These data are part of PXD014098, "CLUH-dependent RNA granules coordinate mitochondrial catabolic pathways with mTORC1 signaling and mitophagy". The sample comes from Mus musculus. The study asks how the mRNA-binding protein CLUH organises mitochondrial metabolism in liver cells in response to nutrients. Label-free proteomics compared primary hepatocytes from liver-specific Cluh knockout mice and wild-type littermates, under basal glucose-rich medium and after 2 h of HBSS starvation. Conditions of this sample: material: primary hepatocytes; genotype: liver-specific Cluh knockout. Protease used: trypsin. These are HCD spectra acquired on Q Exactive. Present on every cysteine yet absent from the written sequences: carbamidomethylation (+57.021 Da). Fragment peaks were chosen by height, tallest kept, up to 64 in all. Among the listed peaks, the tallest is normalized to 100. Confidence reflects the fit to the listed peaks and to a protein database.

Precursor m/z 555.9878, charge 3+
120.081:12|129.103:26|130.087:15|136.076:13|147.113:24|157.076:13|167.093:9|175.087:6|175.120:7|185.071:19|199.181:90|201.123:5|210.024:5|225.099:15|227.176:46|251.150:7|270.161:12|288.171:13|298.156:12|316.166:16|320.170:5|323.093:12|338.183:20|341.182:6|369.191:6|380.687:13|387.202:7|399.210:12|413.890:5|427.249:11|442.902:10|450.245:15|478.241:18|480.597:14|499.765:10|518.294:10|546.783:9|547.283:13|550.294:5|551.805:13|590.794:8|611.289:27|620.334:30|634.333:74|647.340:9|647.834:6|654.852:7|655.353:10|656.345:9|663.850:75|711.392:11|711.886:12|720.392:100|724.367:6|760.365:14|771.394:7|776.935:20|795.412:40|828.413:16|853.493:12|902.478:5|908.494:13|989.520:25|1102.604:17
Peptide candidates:
- LLISHLSGIRHYEK, probability 99%
Molecular formula: C76H124N22O20 | Theoretical neutral mass: 1664.9362 Da | Precursor mass error: +3.2 ppm | Intensity explained: 55% | Backbone bonds with an ion: 8 of 13 | Species: Mus musculus | Measured neutral mass: 1664.942 Da | Order not shown by the fragments: G8-E13
Fragment matches: y12^2 at 720.392, a2 at 199.181, y11^2 at 663.850, b2 at 227.176, y10^2 at 620.334, y1-H2O at 129.103, y8 at 989.520, y1 at 147.113, y13^2 at 776.935, internal-ISH at 338.183, y9 at 1102.604, internal-SH at 225.099, y1-NH3 at 130.087, y12^3 at 480.597, imm(Y) at 136.076, y9^2 at 551.805, y12-NH3^2 at 711.886, y12-H2O^2 at 711.392, y13^3 at 518.294, y11-H2O^2 M+1 at 655.353, y11^3 at 442.902, y11-H2O^2 at 654.852, internal-HL at 251.150, y7 at 902.478, internal-ISH-H2O at 320.170, internal-IS at 201.123